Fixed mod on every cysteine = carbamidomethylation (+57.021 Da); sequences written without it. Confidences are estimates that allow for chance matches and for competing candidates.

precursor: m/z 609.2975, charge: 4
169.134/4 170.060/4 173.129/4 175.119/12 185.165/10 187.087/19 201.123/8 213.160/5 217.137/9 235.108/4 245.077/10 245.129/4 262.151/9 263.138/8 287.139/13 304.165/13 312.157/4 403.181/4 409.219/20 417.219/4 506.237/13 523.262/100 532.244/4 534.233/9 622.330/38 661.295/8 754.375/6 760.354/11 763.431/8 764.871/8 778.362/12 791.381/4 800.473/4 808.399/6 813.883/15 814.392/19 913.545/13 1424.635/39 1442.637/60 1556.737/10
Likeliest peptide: EDLKELFGEHEDIAWVNFSR - very likely
Modifications: none | Calculated mass: 2433.1601 Da | Error: +0.3 ppm | Intensity explained: 65% | Stretches of unproven order: E1-D2, L3-D12
Peak annotations:
  175.119 y1
  235.108 int FS
  245.077 b2
  262.151 y2
  409.219 y3
  506.237 y4-NH3
  523.262 y4
  622.330 y5
  778.362 b13++
  791.381 y6-NH3
  808.399 y6
  813.883 b14++
  814.392 b14++ isotope
  1424.635 b12-H2O
  1442.637 b12

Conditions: Biological source: Nematostella vectensis. Cleaved with trypsin. Acquired on Q Exactive. Fragment peaks have been charge-reduced to 1+ wherever their charge could be determined.